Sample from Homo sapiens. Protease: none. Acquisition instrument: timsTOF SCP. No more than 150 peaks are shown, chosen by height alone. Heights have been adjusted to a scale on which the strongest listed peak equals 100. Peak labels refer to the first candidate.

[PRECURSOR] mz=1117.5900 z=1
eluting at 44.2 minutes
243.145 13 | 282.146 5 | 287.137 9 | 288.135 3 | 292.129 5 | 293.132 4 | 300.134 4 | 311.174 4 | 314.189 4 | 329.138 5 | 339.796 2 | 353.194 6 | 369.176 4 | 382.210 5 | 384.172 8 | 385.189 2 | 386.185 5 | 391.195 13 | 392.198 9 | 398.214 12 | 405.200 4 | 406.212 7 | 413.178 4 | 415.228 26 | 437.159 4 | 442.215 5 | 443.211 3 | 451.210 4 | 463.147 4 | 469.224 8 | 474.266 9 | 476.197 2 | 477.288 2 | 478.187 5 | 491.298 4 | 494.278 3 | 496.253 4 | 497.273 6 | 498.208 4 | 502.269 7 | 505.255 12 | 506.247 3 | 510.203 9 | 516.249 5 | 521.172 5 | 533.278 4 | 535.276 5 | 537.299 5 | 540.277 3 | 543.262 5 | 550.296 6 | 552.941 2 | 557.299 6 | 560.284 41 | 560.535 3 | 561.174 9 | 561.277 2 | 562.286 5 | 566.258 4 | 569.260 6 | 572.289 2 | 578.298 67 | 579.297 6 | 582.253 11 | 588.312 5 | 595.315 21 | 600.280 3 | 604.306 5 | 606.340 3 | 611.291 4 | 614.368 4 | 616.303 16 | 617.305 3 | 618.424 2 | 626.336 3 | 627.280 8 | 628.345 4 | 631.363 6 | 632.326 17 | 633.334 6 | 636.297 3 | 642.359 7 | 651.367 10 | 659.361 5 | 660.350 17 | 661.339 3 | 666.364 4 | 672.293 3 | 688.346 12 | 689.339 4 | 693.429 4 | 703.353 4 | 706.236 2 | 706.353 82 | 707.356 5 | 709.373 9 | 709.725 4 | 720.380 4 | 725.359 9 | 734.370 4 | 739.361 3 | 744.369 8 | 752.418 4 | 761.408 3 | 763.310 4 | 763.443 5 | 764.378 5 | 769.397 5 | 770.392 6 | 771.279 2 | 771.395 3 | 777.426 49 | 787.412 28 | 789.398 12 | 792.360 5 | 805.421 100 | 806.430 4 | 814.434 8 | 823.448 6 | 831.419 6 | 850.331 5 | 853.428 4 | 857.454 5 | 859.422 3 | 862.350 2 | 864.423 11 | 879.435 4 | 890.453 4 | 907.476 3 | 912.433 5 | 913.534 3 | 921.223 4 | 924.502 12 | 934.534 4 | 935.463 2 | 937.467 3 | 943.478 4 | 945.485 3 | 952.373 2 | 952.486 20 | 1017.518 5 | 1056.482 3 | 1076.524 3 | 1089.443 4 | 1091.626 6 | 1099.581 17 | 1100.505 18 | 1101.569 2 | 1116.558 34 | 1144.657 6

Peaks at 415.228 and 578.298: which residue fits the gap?
They sit 163.070 apart, and that matches tyrosine (Y) (residue mass 163.063).

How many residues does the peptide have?
The peptide has 9 residues.

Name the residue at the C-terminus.
F = phenylalanine.

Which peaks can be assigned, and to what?
mz,ion
540.277,y4
703.353,y5
831.419,y6
945.485,y7
287.137,b3
415.228,b4
578.298,b5
706.353,b6
805.421,b7
952.486,b8
814.434,y6-NH3
398.214,b4-NH3
560.284,b5-H2O
561.277,b5-NH3
688.346,b6-H2O
689.339,b6-NH3
787.412,b7-H2O
935.463,b8-NH3
550.296,a5
777.426,a7
924.502,a8
1099.581,precursor-H2O
1100.505,precursor-NH3
243.145,int(NK)
292.129,int(YQ)
391.195,int(YQV)
406.212,int(NKY)
288.135,b3 M+1
579.297,b5 M+1
707.356,b6 M+1
806.430,b7 M+1

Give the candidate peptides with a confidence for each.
{"TANKYQVFF": "99%"}

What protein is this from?
Hepatoma-derived growth factor (HDGF, P51858), residues 41 to 49.

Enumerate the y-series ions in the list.
y4, y5, y6 and y7.

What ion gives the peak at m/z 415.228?
The ion observed at m/z 415.228 is b4. It represents the first 4 residues (TANK), charge 1+.